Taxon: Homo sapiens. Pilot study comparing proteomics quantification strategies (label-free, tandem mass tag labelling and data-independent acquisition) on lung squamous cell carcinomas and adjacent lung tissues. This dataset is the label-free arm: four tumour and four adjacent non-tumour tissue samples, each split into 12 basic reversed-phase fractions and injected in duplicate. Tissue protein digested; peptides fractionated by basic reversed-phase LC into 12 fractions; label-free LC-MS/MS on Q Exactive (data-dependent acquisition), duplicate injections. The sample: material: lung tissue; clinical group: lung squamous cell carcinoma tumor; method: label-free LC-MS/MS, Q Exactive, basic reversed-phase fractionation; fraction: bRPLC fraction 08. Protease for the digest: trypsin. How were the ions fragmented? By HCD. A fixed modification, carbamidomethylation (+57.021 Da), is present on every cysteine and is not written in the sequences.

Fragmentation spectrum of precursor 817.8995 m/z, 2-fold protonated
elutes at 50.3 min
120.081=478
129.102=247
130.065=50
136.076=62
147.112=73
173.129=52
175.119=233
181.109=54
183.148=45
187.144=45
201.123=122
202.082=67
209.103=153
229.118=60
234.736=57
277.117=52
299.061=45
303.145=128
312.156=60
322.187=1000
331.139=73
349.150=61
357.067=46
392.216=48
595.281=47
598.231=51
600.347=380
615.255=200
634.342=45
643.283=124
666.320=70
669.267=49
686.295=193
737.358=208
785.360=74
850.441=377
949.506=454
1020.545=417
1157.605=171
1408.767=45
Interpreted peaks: 120.081 -> immonium F, 175.119 -> y1, 181.109 -> int HA-CO, 202.082 -> b2, 209.103 -> int HA, 277.117 -> int FE, 322.187 -> y2, 331.139 -> b3-H2O, 349.150 -> b3, 595.281 -> y5, 615.255 -> b5, 666.320 -> y6, 686.295 -> b6, 737.358 -> y7, 785.360 -> b7, 850.441 -> y8, 949.506 -> y9, 1020.545 -> y10, 1157.605 -> y11
Peptide: [Carbamyl]-GTFEHAVLAAGTDFR, near certain
PTMs: carbamylation on the N-terminus | Molecular formula: C72H107N21O23 | Theoretical neutral mass: 1633.7849 Da | Error: -0.3 ppm | Explained intensity: 71% | Backbone bonds with an ion: 11 of 14 | Source protein: Pre-mRNA-processing factor 39 (PRPF39, Q86UA1) | Neutral mass: 1633.784 Da | Stretches of unproven order: G1-T2, G11-D13